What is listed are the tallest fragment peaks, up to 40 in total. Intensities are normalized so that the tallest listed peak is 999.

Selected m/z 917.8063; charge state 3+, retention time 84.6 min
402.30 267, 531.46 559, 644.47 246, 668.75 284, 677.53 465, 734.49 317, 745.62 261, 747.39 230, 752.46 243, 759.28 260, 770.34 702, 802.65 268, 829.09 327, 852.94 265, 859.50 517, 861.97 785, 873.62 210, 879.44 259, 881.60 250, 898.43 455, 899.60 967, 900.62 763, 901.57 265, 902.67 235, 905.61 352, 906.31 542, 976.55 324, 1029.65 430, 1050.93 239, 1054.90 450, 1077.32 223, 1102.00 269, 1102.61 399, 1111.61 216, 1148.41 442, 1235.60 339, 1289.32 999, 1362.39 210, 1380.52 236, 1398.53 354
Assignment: FLEGGMVEITASYPAGVIGNTLENLR
Probability: 0.90
Modifications: none
Calculated monoisotopic mass: 2750.3949 Da
Precursor mass error: +0.8 ppm
Share of listed intensity explained: 54%
Bonds covered: 12 of 25
From protein: Rubrerythrin (rbr, A0A0P0FUT1)
Observed mass: 2750.397 Da
Residues the ladder does not order: F1-V7, E8-I9, T10-A11, P14-V17, I18-G19, N24-L25
Assignments: 402.30 (y3+), 531.46 (y4+), 644.47 (y5+), 745.62 (y6+), 859.50 (y7+), 1029.65 (y9+), 677.53 (y13++), 759.28 (y14++), 802.65 (y15++), 734.49 (b7+), 976.55 (b9+), 1148.41 (b11+), 1235.60 (b12+), 1398.53 (b13+), 861.97 (b17++), 1054.90 (b21++), 1289.32 (b25++), 879.44 (y17-H2O++), 852.94 (b17-H2O++), 1102.00 (b22-H2O++), 668.75 (y13-H2O++ or y13-NH3++)

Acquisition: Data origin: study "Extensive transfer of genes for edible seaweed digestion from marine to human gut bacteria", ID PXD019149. Organism: Bacteroides thetaiotaomicron. Experimental condition: strain: 3731. Digestion protease: trypsin. Fragmentation was carried out by CID, with LTQ Orbitrap Classic as the instrument. Fragment masses are of low resolution, good to about 0.5 m/z.